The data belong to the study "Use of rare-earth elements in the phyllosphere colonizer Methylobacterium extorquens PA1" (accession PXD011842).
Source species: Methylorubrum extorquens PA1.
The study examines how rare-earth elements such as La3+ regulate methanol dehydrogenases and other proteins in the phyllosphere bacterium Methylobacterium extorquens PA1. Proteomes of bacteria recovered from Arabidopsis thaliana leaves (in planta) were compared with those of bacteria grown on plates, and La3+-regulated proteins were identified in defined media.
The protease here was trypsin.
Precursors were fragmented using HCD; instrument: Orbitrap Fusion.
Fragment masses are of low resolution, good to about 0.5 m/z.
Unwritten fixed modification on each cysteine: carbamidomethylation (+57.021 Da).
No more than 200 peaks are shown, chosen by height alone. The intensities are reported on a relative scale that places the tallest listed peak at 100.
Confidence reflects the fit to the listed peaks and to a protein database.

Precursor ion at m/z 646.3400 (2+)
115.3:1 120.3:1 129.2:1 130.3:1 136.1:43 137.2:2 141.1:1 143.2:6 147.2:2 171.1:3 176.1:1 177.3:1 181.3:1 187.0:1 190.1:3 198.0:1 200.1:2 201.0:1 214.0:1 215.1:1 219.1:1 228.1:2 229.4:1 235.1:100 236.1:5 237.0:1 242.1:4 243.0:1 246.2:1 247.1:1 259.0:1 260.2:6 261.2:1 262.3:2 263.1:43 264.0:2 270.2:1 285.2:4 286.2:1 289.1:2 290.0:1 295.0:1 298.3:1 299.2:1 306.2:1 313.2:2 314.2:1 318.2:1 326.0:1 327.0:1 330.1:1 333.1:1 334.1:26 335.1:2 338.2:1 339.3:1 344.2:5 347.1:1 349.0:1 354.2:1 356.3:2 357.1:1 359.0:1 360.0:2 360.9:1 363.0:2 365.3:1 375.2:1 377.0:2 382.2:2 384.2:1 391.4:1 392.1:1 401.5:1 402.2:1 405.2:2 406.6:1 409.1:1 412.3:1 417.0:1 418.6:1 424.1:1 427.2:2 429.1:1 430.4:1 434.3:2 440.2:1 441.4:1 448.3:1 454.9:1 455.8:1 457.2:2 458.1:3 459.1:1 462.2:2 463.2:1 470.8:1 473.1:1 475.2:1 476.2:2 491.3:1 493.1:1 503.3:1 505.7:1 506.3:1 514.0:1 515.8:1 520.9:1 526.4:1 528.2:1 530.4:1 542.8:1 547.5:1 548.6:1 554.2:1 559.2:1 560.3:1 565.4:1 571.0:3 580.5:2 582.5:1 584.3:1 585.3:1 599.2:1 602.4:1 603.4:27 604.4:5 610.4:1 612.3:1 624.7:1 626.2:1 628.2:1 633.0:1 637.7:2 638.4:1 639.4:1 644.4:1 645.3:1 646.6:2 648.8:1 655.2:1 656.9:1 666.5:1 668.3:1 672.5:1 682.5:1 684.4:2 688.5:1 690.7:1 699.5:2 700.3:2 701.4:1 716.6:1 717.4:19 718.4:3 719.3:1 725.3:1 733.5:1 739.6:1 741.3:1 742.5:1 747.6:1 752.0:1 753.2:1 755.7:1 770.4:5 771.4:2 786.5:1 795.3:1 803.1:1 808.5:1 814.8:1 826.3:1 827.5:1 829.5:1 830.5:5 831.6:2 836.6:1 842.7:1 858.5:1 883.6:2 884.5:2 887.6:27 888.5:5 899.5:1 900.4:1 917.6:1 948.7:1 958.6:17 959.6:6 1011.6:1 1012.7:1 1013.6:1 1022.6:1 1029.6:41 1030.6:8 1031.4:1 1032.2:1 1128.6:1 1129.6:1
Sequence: YVAAGINPMDLK (prob. 99%)
Modifications: none
Chemical formula: C58H94N14O17S
Mass error: +1.0 ppm
Matched intensity: 59%
Cleavages seen: 8 of 11
Neutral mass: 1290.665 Da
Peak identities: y1+ (147.2), y2+ (260.2), y5+ (603.4), y6+ (717.4), y7+ (830.5), y8+ (887.6), y9+ (958.6), y10+ (1029.6), b2+ (263.1), b3+ (334.1), y6-NH3+ (700.3), a2+ (235.1), a5+ (434.3), y5+ iso1 (604.4), y6-NH3+ iso1 (701.4), y6+ iso1 (718.4), y7+ iso1 (831.6), y8+ iso1 (888.5), y9+ iso1 (959.6), y10+ iso1 (1030.6)